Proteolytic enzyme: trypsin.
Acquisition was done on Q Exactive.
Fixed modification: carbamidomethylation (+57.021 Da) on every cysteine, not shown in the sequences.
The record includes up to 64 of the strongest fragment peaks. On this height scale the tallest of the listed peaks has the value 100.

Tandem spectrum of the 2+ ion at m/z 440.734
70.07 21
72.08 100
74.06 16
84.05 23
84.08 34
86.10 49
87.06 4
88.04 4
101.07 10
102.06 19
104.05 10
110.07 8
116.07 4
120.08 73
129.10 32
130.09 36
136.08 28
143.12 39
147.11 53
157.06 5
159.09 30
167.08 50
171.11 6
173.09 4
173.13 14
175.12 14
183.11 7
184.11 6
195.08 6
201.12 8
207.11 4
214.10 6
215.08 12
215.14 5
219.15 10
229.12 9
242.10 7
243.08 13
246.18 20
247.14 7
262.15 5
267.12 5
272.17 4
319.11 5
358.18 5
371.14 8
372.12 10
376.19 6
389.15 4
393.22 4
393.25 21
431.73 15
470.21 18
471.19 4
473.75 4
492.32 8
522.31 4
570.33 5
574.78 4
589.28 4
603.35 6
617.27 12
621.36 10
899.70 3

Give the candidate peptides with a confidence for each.
QMEVFVK
Certainty: very strong

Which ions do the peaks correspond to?
immonium V 72.08
immonium E-18 84.05
immonium K-17 84.08
a1 101.07
immonium E 102.06
immonium M 104.05
immonium F 120.08
y1-18 129.10
y1-17 130.09
y1 147.11
internal EV-28 201.12
internal VF-28 219.15
internal EV 229.12
b2-18 242.10
b2-17 243.08
y2 246.18
internal VF 247.14
internal EVF-18 358.18
b3-18 371.14
b3-17 372.12
internal EVF 376.19
b3 389.15
y3 393.25
p-18^2 431.73
b4-18 470.21
b4-17 471.19
y4 492.32
y5-18 603.35
b5-18 617.27
y5 621.36

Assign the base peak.
m/z 72.08 is identified as immonium V, representing the immonium ion of valine.